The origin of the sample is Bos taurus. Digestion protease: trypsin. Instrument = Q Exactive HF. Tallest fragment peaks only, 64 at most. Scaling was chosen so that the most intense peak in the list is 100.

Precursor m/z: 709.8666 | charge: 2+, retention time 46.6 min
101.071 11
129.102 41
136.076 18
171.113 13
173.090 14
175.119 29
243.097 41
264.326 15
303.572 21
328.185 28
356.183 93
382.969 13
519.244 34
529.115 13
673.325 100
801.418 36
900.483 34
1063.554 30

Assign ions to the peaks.
175.12 → y1 +R
673.33 → y6
801.42 → y7 +K
1063.55 → y9 +YV
243.10 → b2 +[+42.0106]-AE
356.18 → b3 +L
519.24 → b4 +Y
900.48 → b8
328.19 → a3
136.08 → immonium Y

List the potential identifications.
[+42.0106]-AELYVKPGNTER
Probability correct: 99%